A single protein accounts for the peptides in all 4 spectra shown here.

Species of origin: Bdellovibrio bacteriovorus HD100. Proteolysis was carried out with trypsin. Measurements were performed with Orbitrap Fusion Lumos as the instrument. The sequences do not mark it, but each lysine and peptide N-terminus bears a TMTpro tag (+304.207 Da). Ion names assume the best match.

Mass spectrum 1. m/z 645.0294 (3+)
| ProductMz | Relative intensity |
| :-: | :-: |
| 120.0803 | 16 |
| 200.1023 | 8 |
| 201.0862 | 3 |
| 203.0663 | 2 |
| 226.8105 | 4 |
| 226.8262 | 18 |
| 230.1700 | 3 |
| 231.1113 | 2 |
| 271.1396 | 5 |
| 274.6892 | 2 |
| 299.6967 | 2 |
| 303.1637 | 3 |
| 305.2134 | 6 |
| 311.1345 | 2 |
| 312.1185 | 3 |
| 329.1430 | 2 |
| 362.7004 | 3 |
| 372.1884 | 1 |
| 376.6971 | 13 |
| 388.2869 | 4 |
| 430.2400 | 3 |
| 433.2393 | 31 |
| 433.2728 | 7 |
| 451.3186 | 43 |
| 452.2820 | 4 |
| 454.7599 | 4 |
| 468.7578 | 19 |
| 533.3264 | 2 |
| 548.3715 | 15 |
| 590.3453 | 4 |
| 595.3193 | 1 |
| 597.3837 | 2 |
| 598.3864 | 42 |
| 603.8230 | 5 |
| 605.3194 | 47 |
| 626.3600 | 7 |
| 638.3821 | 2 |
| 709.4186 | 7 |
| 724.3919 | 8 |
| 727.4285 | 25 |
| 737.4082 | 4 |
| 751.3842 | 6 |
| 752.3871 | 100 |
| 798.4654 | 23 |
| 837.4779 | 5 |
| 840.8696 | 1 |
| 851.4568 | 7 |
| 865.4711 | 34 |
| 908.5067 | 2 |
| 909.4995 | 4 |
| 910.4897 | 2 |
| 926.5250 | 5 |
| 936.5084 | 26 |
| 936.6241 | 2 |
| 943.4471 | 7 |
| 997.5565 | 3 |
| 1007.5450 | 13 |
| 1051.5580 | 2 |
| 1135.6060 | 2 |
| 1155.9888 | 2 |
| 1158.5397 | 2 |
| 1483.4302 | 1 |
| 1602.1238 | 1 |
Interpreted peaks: 120.0803: imm. F; 200.1023: int. AQ; 201.0862: int. AE; 271.1396: int. AAQ; 299.6967: y2++; 305.2134: tag ion; 311.1345: int. QAE-H2O; 329.1430: int. QAE; 433.2728: b1; 451.3186: y1; 454.7599: y5-H2O++; 598.3864: y2; 605.3194: b3; 709.4186: y3-H2O; 724.3919: a4; 727.4285: y3; 752.3871: b4; 798.4654: y4; 837.4779: a5; 865.4711: b5; 908.5067: y5-H2O; 909.4995: y5-NH3; 926.5250: y5; 936.5084: b6; 997.5565: y6; 1007.5450: b7; 1135.6060: b8
Best candidate: QGDFLAAQAEFK
ID confidence: secure

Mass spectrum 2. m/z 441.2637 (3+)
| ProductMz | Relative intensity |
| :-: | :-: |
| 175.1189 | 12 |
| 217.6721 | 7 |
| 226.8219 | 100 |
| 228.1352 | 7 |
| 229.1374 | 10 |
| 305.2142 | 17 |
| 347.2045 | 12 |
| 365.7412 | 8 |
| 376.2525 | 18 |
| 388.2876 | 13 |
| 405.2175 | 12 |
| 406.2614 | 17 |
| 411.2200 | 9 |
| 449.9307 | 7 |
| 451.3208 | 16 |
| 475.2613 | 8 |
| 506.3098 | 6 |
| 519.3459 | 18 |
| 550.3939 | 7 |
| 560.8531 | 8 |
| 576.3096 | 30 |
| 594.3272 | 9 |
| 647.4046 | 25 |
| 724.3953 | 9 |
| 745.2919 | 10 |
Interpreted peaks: 175.1189: y1; 228.1352: int. AGV; 305.2142: tag ion; 347.2045: y3; 406.2614: b1; 475.2613: y4; 519.3459: b2; 576.3096: y5; 647.4046: b4
Best candidate: TIAGVTQATR
ID confidence: secure

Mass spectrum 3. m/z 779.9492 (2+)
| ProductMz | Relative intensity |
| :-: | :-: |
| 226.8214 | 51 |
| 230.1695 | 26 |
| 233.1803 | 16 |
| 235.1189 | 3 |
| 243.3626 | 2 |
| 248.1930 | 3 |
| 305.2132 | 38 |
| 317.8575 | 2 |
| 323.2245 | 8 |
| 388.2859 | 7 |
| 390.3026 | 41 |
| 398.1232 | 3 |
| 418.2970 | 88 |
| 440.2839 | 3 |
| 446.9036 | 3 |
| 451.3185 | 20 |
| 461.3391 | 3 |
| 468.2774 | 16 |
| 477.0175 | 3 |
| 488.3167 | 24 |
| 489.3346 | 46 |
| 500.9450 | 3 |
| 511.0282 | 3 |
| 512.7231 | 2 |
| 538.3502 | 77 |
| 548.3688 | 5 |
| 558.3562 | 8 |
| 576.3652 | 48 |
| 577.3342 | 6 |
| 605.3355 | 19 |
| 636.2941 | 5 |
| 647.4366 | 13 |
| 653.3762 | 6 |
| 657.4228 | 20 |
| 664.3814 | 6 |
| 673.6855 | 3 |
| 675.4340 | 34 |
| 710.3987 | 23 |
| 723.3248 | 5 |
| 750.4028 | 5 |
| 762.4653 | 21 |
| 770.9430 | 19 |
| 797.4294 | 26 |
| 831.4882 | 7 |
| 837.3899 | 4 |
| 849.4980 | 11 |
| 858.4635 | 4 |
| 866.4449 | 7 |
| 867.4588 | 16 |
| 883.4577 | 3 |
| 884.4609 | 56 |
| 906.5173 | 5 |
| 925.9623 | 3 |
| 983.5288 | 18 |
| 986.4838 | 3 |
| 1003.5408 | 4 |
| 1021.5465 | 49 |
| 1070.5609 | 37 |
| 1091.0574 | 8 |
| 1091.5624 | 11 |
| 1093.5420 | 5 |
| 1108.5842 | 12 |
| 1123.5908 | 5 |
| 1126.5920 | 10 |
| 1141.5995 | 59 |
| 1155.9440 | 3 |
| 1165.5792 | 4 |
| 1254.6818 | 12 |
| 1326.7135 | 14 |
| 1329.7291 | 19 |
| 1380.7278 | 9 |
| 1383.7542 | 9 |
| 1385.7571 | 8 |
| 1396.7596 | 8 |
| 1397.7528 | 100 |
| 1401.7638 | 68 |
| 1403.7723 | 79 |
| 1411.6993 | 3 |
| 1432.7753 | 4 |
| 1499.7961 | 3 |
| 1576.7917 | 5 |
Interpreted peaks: 305.2132: tag ion; 390.3026: a1; 418.2970: b1; 451.3185: y1; 461.3391: a2; 489.3346: b2; 538.3502: y2; 548.3688: a3; 558.3562: b3-H2O; 576.3652: b3; 647.4366: a4; 653.3762: y3; 657.4228: b4-H2O; 675.4340: b4; 710.3987: y4; 762.4653: b5; 770.9430: parent-H2O++; 797.4294: y5; 831.4882: b6-H2O; 849.4980: b6; 866.4449: y6-H2O; 884.4609: y6; 906.5173: b7; 983.5288: y7; 1003.5408: b8-H2O; 1021.5465: b8; 1070.5609: y8; 1108.5842: b9; 1123.5908: y9-H2O; 1141.5995: y9
Best candidate: IASVSSGDSK
ID confidence: secure

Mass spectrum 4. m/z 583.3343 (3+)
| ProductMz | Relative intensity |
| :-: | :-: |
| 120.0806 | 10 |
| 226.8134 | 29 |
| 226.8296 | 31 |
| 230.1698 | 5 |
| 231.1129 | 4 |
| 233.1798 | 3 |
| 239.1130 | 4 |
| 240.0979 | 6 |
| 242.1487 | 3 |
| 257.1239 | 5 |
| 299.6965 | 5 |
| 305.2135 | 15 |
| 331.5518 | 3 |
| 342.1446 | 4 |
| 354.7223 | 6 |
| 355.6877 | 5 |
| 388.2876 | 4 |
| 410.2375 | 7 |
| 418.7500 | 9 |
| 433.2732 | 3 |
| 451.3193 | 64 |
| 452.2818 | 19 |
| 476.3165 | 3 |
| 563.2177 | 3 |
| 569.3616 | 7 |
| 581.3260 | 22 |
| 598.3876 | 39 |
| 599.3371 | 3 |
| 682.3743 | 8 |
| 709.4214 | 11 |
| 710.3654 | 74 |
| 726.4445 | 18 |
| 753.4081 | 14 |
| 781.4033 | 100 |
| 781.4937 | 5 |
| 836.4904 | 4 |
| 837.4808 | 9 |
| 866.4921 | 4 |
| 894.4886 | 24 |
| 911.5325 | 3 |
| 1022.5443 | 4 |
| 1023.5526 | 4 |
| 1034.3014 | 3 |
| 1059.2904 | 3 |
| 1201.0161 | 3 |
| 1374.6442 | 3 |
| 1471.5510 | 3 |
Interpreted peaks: 120.0806: imm. F; 242.1487: int. IQ; 257.1239: int. QQ; 299.6965: y2++; 305.2135: tag ion; 451.3193: y1; 452.2818: b1; 581.3260: b2; 598.3876: y2; 682.3743: a3; 709.4214: y3-NH3; 710.3654: b3; 726.4445: y3; 753.4081: a4; 781.4033: b4; 836.4904: y4-H2O; 837.4808: y4-NH3; 866.4921: a5; 894.4886: b5; 1022.5443: b6; 1023.5526: b6 M+1
Best candidate: FEEAIQQFK
ID confidence: secure

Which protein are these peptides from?
Uncharacterized protein (Bd0075, Q6MRK3).

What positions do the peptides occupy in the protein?
IASVSSGDSK (152-161), TIAGVTQATR (292-301), QGDFLAAQAEFK (522-533), FEEAIQQFK (813-821).

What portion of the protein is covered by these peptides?
Coverage by residue: 41 of 981 (4%).